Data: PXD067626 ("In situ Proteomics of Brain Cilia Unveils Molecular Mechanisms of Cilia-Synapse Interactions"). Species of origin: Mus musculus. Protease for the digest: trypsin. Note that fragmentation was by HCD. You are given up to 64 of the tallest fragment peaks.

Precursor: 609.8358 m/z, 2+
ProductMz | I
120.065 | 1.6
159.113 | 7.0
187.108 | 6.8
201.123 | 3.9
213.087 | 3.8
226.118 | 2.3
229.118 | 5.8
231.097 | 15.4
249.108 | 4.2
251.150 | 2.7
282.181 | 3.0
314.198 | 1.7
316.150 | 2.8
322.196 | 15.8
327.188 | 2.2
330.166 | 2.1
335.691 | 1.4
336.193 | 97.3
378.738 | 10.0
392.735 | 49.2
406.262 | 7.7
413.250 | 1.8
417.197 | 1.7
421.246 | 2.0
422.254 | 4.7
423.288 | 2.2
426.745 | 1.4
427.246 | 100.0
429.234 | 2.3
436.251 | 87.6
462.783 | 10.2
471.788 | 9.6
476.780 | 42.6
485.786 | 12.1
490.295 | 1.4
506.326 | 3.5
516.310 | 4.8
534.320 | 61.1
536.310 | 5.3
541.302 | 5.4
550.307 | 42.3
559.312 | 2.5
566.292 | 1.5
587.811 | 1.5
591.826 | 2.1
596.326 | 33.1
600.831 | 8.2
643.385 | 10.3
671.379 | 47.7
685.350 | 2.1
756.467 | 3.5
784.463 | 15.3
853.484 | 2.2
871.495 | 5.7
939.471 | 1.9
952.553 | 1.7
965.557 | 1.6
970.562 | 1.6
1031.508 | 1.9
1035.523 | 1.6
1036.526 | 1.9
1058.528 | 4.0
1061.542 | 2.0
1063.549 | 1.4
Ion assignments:
- y1 +T, 120.065
- y2 +E, 249.108
- y6, 685.350
- b1 +(+304.21)-T, 406.262
- b2 +Q, 534.320
- b3 +H, 671.379
- b4 +L, 784.463
- b4^2, 392.735
- b5 +S, 871.495
- b5^2, 436.251
- b6 +V, 970.562
- b6^2, 485.786
- b7^2 +E, 550.307
- y2-18, 231.097
- y3-18, 330.166
- y4-18, 417.197
- b2-18, 516.310
- b5-18, 853.484
- b5-18^2, 427.246
- b6-18, 952.553
- b6-18^2, 476.780
- b7-18^2, 541.302
- a2, 506.326
- a3, 643.385
- a4, 756.467
- precursor-18^2, 600.831
- int. SV-28, 159.113
- int. SV, 187.108
- int. LS, 201.123
- int. VE, 229.118
- int. HL, 251.150
- int. SVE, 316.150
- int. LSVE, 429.234
Interpretation: (+304.21)-TQHLSVET (confidence 0.99)
PTMs: a TMTpro tag on the N-terminus
Monoisotopic mass: 1217.6577 Da
Share of listed intensity explained: 71%
Cleavages seen: 7 of 7
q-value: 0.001
Taxon: Mus musculus
Cleavage: one end was not made by the enzyme
Order not fixed by the main ion series: none